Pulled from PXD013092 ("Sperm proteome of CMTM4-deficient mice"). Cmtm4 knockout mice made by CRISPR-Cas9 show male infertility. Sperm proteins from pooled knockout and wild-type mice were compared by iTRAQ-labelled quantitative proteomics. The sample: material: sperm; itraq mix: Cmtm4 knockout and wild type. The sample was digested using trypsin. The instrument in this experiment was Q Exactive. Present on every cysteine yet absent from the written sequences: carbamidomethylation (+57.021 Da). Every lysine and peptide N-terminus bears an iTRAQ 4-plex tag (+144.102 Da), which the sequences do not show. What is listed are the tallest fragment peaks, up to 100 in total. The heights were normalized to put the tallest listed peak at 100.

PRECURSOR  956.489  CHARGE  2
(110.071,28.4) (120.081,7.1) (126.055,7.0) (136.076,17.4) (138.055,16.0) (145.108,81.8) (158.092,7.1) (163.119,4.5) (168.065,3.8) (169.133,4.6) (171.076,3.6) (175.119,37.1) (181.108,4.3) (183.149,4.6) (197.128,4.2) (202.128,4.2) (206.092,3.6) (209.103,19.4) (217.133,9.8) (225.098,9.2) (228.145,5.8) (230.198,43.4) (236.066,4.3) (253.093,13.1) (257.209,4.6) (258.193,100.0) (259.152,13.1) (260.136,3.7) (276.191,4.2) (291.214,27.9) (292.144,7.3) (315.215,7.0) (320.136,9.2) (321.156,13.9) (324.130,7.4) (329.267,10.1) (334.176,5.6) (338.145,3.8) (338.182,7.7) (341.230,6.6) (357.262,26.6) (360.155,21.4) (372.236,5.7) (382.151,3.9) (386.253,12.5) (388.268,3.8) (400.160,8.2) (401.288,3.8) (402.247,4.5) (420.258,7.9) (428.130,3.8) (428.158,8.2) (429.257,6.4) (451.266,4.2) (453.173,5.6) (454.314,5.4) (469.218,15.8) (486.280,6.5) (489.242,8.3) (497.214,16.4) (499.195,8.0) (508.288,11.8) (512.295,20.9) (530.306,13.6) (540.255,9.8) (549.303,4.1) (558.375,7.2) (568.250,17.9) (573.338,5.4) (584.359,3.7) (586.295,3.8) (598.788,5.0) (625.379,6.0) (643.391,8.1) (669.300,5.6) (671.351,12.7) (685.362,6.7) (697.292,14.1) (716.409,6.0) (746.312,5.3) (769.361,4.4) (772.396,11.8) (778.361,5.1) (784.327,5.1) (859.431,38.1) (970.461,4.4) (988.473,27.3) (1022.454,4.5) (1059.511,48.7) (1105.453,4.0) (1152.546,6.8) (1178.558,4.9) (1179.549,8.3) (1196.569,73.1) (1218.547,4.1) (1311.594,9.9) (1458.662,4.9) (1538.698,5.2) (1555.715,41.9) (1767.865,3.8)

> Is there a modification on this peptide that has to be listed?
Nope.

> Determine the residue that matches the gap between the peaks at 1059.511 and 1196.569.
It works out to 137.058, which fits histidine (H) (residue mass 137.059).

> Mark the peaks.
immonium H at 110.071 | immonium F at 120.081 | immonium Y at 136.076 | tag ion at 145.108 | y1-NH3+ at 158.092 | int. VP-CO at 169.133 | y1+ at 175.119 | int. HA-CO at 181.108 | int. VP at 197.128 | int. HA at 209.103 | int. DH-CO at 225.098 | a1+ at 230.198 | int. DH at 253.093 | b1+ at 258.193 | int. HAE-H2O at 320.136 | y2-NH3+ at 321.156 | int. DHA at 324.130 | a2+ at 329.267 | int. YGL at 334.176 | int. HAE at 338.145 | y2+ at 338.182 | b2+ at 357.262 | int. PFD at 360.155 | int. FDH at 400.160 | y3+ at 451.266 | int. DHAE at 453.173 | b3+ at 454.314 | int. PFDH at 497.214 | y4+ at 508.288 | int. PFDHA at 568.250 | y10++ at 598.788 | y5+ at 671.351 | int. PFDHAE at 697.292 | b5+ at 716.409 | y13-H2O++ at 769.361 | y6+ at 772.396 | y13++ at 778.361 | y7+ at 859.431 | y8-H2O+ at 970.461 | y8+ at 988.473 | y9+ at 1059.511 | y10-H2O+ at 1178.558 | y10-NH3+ at 1179.549 | y10+ at 1196.569 | y11+ at 1311.594 | y12+ at 1458.662 | y13-NH3+ at 1538.698 | y13+ at 1555.715

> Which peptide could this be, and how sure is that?
LVPFDHAESTYGLYR 0.99

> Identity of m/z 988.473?
The identity of the m/z 988.473 peak is y8+: the last 8 residues (ESTYGLYR), charge 1+.

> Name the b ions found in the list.
b1, b2, b3 and b5.